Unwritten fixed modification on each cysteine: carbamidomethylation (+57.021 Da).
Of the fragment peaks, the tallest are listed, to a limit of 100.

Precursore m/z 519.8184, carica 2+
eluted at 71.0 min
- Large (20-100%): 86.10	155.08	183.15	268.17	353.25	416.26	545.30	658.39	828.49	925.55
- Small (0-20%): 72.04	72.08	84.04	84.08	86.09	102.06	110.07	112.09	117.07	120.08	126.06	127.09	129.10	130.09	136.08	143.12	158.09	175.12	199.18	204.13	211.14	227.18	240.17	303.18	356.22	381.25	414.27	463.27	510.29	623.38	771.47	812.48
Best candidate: LPGLIELGAR (medium) or LPGLLELGAR (very low)
Precursor neutral mass: 1037.622 Da
Annotated peaks under the best match: 84.04: imm E-H2O | 86.10: imm L/I | 102.06: imm E | 112.09: imm R-NH3 | 127.09: int PG-CO | 155.08: int PG | 158.09: y1-NH3 | 175.12: y1 | 183.15: a2 | 199.18: int LI-CO | 211.14: b2 | 227.18: int LI | 240.17: a3 | 268.17: b3 | 303.18: y3 | 353.25: a4 | 356.22: int LIE | 381.25: b4 | 416.26: y4 | 463.27: y9++ | 510.29: int PGLIE | 545.30: y5 | 623.38: b6 | 658.39: y6 | 771.47: y7 | 828.49: y8 | 925.55: y9

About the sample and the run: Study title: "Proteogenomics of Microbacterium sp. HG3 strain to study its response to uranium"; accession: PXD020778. This one is from Microbacterium sp. Proteins were separated by SDS-PAGE, gel bands were excised and digested with trypsin, and peptides were analysed by nanoLC-MS/MS with a 180-min gradient on a Q Exactive HF. Sample conditions: strain: HG3. Proteins were digested with trypsin. Spectra were acquired on Q Exactive HF.